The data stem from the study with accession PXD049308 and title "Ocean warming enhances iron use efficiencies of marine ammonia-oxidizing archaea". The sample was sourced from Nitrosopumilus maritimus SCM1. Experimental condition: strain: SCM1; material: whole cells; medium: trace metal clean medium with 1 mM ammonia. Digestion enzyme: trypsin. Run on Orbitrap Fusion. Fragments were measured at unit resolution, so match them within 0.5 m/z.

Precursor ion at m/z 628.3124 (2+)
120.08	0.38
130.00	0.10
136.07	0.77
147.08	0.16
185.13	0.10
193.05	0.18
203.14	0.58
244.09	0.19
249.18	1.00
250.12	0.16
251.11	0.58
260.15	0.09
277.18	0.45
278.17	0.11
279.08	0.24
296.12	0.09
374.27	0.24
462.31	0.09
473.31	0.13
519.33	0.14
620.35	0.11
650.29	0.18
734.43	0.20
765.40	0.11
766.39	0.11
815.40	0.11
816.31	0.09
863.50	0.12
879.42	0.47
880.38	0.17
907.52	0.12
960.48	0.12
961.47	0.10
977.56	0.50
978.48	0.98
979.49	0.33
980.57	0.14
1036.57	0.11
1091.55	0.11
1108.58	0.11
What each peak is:
- y1-17, 130.00
- y1, 147.08
- a2, 251.11
- y2, 260.15
- b2, 279.08
- y3, 374.27
- y4, 473.31
- y5, 620.35
- y6, 734.43
- b6-18, 765.40
- y7, 863.50
- y8-17, 960.48
- y8, 977.56
- b8-18, 978.48
- b8-18 iso1, 979.49
- b9-18 or y9-17, 1091.55
- y9, 1108.58
Leading candidate: FMNENFVNIK
Conf.: very high, 99%
Competing matches: none close
Explained intensity: 42%
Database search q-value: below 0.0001
Source protein: Spermatogenesis-associated protein 20-like TRX domain-containing protein (Nmar_1191, A9A5T2)
Protein positions: 70-79
Observed mass: 1254.610 Da
Stretches of unproven order: none